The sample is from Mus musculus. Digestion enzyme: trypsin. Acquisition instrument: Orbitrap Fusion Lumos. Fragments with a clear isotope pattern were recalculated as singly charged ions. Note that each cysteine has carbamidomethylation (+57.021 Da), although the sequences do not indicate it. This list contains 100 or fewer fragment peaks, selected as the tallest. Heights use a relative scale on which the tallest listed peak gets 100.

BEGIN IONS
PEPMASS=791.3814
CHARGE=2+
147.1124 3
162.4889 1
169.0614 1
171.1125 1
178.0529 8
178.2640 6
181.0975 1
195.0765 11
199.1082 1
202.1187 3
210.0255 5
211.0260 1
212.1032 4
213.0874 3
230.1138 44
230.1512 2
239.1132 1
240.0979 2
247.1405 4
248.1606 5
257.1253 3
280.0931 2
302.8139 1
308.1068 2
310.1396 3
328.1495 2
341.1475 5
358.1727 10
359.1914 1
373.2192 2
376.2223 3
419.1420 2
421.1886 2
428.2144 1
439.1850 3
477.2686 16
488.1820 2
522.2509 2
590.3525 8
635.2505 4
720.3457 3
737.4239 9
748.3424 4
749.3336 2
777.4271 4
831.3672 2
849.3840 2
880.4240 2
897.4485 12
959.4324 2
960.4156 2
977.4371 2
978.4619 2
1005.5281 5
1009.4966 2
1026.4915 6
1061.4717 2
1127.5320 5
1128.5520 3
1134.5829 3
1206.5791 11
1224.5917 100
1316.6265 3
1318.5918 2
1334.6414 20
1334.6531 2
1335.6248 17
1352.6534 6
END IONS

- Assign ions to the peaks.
  - y1, 147.1124
- int(PT-CO), 171.1125
- int(PT-H2O), 181.0975
- int(PT), 199.1082
- a2, 202.1187
- b2-H2O, 212.1032
- b2-NH3, 213.0874
- b2, 230.1138
- y2-H2O, 230.1512
- y2, 248.1606
- int(QQ), 257.1253
- int(CF), 308.1068
- int(PTE-H2O), 310.1396
- int(PTE), 328.1495
- b3-NH3, 341.1475
- b3, 358.1727
- y3-NH3, 359.1914
- y3, 376.2223
- int(CFL), 421.1886
- y4, 477.2686
- int(PTEC), 488.1820
- y5, 590.3525
- int(PTECF), 635.2505
- y6, 737.4239
- y7-NH3, 880.4240
- y7, 897.4485
- y8, 1026.4915
- y9, 1127.5320
- y10-H2O, 1206.5791
- y10, 1224.5917
- y11-H2O, 1334.6414
- y11-NH3, 1335.6248
- y11, 1352.6534

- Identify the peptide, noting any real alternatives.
  TQQPTECFLTQTK
Reliability: almost certain